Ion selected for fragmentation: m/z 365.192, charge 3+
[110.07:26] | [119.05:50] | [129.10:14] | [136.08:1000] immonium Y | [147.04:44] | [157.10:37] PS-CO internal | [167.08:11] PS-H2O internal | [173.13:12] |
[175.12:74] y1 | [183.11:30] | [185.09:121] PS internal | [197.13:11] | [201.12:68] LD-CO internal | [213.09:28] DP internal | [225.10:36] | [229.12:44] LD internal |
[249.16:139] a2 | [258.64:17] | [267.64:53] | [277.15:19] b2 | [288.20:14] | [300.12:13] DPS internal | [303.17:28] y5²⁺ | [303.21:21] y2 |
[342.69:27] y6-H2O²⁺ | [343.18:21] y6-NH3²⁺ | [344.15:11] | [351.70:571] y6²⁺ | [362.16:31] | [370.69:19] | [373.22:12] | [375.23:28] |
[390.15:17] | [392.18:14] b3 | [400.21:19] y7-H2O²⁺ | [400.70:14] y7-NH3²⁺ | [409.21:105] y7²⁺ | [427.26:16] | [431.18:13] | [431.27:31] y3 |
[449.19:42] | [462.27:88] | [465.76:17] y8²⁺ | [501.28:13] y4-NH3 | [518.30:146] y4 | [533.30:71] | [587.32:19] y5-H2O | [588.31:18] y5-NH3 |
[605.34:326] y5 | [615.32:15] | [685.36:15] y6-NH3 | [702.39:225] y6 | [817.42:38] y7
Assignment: YLDPSSQKR (confidence 99%)
Mods: none
Chemical formula: C47H76N14O16
Matched intensity: 83%
Cleavages seen: 8 of 8
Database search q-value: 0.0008
Species: Homo sapiens
Order taken from the database: none

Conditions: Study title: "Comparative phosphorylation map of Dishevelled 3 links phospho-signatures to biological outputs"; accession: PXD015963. Source species: Homo sapiens. The sample: strain: HEK293T; material: cells, anti-FLAG immunoprecipitate (DVL3 gel band); genotype: FLAG-DVL3 overexpression; treatment: PLK1 co-expression; extract: unenriched digest. The peptides come from proteins digested with trypsin. The mass spectrometer used was LTQ Orbitrap Elite, with HCD as the fragmentation method.